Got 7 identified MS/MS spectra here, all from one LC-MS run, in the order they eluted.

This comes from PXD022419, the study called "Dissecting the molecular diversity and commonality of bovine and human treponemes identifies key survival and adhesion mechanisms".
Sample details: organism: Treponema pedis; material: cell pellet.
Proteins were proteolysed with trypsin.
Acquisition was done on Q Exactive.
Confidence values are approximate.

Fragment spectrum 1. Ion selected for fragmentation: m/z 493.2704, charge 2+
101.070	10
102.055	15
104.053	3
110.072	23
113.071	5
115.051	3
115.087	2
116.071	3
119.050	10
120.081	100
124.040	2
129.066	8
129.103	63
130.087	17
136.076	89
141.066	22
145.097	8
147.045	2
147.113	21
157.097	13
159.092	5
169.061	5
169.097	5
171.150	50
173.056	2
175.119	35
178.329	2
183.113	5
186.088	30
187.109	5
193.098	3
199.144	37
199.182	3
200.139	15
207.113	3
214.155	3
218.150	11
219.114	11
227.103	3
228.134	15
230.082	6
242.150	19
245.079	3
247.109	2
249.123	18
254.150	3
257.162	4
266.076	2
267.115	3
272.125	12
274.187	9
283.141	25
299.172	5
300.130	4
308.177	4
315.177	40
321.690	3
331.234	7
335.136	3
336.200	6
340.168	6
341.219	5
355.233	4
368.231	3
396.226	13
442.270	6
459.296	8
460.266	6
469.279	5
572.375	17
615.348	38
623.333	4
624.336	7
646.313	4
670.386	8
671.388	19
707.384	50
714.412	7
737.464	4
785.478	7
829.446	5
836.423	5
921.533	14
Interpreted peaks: 175.119 [y1] | 615.348 [y5] | 308.177 [y5^2] | 714.412 [y6] | 829.446 [y7] | 157.097 [b2] | 272.125 [b3] | 299.172 [y5-18^2] | 129.103 [a2] | 102.055 [E immonium]
Call: GVDVPETLR
Confidence: very likely, 95%
Error: +2.3 ppm
Order not shown by the fragments: G1-V2, P5-L8
Apparently also in the isolation window: NANIIQIAK (2+, m/z 492.80): 147.113 [y1] | 186.088 [b2] | 218.150 [y2] | 300.130 [b3] | 331.234 [y3] | 459.296 [y4] | 572.375 [y5]

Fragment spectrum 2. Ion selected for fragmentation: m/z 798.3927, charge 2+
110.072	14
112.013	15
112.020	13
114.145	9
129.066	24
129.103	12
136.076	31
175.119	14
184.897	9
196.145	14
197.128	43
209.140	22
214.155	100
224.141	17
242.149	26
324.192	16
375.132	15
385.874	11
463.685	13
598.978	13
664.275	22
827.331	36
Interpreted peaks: 664.275 [y5] | 827.331 [y6] | 242.149 [b2] | 129.103 [y1-18] | 224.141 [b2-18] | 324.192 [b3-17] | 214.155 [a2] | 136.076 [Y immonium]
Call: QIVSLVEYC(cam)NENK
Confidence: very likely, 90%
Error: +3.0 ppm
Order not shown by the fragments: Q1-I2, V3-E7, C9-K13

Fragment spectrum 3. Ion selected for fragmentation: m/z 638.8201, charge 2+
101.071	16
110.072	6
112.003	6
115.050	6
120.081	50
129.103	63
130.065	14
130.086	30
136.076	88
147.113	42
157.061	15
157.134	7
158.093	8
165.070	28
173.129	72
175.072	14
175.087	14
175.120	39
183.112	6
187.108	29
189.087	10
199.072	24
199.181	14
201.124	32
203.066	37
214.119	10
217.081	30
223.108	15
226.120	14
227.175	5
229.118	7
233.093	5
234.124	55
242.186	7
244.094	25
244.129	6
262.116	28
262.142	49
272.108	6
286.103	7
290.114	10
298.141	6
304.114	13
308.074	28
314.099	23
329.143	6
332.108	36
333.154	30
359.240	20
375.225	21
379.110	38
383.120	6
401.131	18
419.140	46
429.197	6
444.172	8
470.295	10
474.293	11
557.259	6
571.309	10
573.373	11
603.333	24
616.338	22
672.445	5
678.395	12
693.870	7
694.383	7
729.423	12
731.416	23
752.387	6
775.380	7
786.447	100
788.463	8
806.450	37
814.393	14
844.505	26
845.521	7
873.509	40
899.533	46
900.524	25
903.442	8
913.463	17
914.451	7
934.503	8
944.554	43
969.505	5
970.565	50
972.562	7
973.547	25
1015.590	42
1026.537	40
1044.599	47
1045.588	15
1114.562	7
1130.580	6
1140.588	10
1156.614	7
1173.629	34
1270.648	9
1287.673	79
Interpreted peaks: 175.120 [y1] | 678.395 [y5] | 375.225 [y6^2] | 806.450 [y7] | 969.505 [y8] | 1026.537 [y9] | 158.093 [y1-17] | 233.093 [b2-18] | 290.114 [b3-18] | 223.108 [a2] | 136.076 [Y immonium]
Call: YSGYGAYILNR
Confidence: very likely, 90%
Error: +0.7 ppm
Order not shown by the fragments: Y1-S2, Y7-N10

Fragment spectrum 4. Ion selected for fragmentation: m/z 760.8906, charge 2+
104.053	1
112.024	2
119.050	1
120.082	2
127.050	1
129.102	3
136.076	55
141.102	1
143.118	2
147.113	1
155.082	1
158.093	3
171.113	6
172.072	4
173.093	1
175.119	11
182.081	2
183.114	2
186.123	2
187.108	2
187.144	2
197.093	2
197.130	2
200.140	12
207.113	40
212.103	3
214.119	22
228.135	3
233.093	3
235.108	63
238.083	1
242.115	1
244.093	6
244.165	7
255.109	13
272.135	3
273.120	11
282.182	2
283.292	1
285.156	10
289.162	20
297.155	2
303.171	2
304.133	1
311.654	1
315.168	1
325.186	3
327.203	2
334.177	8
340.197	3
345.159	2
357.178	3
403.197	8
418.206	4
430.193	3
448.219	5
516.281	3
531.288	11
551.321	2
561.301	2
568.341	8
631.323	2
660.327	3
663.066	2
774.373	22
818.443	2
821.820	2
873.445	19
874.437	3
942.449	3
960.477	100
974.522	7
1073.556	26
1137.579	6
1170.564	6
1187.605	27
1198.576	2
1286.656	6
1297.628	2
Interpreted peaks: 175.119 [y1] | 289.162 [y2] | 418.206 [y3] | 531.288 [y4] | 660.327 [y5] | 774.373 [y6] | 873.445 [y7] | 960.477 [y8] | 1073.556 [y9] | 1187.605 [y10] | 1286.656 [y11] | 235.108 [b2] | 334.177 [b3] | 448.219 [b4] | 561.301 [b5] | 158.093 [y1-17] | 272.135 [y2-17] | 1170.564 [y10-17] | 207.113 [a2] | 143.118 [int. AV-28] | 171.113 [int. AV] | 186.123 [int. VN-28] | 187.108 [int. SV] | 200.140 [int. NI-28] | 214.119 [int. VN] | 228.135 [int. NI] | 244.093 [int. NE] | 285.156 [int. AVN] | 297.155 [int. NIS-18] | 315.168 [int. NIS] | 327.203 [int. VNI] | 357.178 [int. NEI] | 430.193 [int. SVNE] | 136.076 [Y immonium]
Call: YAVNISVNEIENR
Confidence: near certain, 99%
Error: +2.4 ppm
Order not shown by the fragments: Y1-A2

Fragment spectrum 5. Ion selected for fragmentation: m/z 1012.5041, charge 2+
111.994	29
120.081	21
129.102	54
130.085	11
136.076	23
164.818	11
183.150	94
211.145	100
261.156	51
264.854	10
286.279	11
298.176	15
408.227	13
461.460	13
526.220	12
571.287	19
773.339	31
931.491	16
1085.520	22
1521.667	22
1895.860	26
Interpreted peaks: 261.156 [y2] | 408.227 [y3] | 571.287 [y4] | 773.339 [y6] | 1085.520 [y9] | 211.145 [b2] | 129.102 [y1-18] | 130.085 [y1-17] | 183.150 [a2] | 298.176 [int. PIS] | 120.081 [F immonium] | 136.076 [Y immonium]
Call: LPISGNDEIAQLSDYFNK
Confidence: very likely, 90%
Error: +1.9 ppm
Order not shown by the fragments: L1-P2, I3-I9, A10-L12, S13-D14, N17-K18

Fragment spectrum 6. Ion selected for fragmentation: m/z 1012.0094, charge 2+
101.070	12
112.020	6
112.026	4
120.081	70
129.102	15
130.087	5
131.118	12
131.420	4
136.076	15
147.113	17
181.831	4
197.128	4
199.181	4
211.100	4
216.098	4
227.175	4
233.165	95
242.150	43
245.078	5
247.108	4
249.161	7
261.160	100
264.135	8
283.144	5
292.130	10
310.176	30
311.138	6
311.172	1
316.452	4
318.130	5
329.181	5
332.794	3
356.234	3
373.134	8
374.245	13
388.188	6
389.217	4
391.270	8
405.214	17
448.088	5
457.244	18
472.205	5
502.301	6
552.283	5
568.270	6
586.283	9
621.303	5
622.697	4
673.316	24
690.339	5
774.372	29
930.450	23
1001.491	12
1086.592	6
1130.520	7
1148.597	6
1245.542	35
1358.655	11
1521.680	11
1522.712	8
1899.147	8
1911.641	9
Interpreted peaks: 147.113 [y1] | 310.176 [y2] | 457.244 [y3] | 586.283 [y4] | 673.316 [y5] | 774.372 [y6] | 930.450 [y8] | 1001.491 [y9] | 1130.520 [y10] | 1245.542 [y11] | 1358.655 [y12] | 261.160 [b2] | 374.245 [b3] | 502.301 [b4] | 129.102 [y1-18] | 130.087 [y1-17] | 568.270 [y4-18] | 356.234 [b3-18] | 233.165 [a2] | 199.181 [int. LL-28] | 227.175 [int. LL] | 242.150 [int. LQ] | 245.078 [int. DE] | 264.135 [int. QY-28] | 283.144 [int. FY-28] | 292.130 [int. QY] | 311.138 [int. FY] | 318.130 [int. TSE] | 329.181 [int. AGVT] | 373.134 [int. DEAG] | 405.214 [int. LQY] | 101.070 [Q immonium] | 120.081 [F immonium] | 136.076 [Y immonium]
Call: FLLQYIDEAGVTSEFYK
Confidence: near certain, 99%
Error: +2.8 ppm
Order not shown by the fragments: F1-L2, G10-V11

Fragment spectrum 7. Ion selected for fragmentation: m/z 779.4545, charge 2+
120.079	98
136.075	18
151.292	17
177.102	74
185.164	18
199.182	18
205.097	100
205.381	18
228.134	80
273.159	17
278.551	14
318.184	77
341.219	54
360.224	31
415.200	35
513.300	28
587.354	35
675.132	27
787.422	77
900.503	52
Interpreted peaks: 360.224 [y3] | 587.354 [y5] | 787.422 [y7] | 900.503 [y8] | 205.097 [b2] | 318.184 [b3] | 177.102 [a2] | 228.134 [int. LN] | 341.219 [int. LLN] | 120.079 [F immonium]
Call: GFLLNLIAENLNVK
Confidence: very likely, 90%
Error: +1.2 ppm
Order not shown by the fragments: G1-F2, L4-L6, A8-E9, N10-L11, N12-K14